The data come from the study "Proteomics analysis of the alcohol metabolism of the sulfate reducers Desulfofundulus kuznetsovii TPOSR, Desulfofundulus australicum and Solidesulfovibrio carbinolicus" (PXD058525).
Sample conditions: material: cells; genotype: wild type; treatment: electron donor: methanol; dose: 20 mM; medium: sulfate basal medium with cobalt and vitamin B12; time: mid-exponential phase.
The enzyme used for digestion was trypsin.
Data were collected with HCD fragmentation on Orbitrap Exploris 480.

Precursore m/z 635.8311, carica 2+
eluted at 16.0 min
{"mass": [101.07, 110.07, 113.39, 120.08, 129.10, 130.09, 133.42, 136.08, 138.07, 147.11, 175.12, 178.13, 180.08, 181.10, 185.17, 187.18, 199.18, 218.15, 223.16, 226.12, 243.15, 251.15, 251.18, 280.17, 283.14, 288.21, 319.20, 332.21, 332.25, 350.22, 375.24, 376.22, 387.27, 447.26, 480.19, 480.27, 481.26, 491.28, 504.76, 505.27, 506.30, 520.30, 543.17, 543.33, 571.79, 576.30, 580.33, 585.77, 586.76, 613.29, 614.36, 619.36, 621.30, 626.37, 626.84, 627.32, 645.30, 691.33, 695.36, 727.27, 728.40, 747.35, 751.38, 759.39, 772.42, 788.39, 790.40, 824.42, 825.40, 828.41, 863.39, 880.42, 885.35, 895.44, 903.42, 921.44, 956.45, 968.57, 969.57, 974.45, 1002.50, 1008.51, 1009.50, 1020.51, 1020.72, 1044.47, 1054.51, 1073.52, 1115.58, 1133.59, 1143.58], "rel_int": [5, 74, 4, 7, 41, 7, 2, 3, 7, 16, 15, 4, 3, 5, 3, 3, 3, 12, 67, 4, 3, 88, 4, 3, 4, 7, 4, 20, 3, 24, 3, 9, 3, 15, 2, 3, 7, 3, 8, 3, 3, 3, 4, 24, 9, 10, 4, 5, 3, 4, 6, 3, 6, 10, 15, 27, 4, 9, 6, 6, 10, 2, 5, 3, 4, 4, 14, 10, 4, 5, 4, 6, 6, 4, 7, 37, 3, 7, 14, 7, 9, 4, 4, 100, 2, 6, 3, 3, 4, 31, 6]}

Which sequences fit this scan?
HLVMVDEAGTAK (prob. 0.99)

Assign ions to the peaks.
* 147.11 = y1
* 218.15 = y2
* 319.20 = y3
* 376.22 = y4
* 447.26 = y5
* 576.30 = y6
* 691.33 = y7
* 790.40 = y8
* 921.44 = y9
* 1020.51 = y10
* 1133.59 = y11
* 251.15 = b2
* 350.22 = b3
* 481.26 = b4
* 580.33 = b5
* 695.36 = b6
* 895.44 = b8
* 129.10 = y1-H2O
* 130.09 = y1-NH3
* 903.42 = y9-H2O
* 1002.50 = y10-H2O
* 1115.58 = y11-H2O
* 332.21 = b3-H2O
* 223.16 = a2
* 627.32 = precursor-NH3 2+
* 110.07 = immonium H

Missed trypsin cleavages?
There are none.

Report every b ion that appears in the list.
b2, b3, b4, b5, b6 and b8.

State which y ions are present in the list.
y1, y2, y3, y4, y5, y6, y7, y8, y9, y10 and y11.

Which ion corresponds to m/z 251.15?
m/z 251.15, ion b2, the first 2 residues (HL), charge 1+.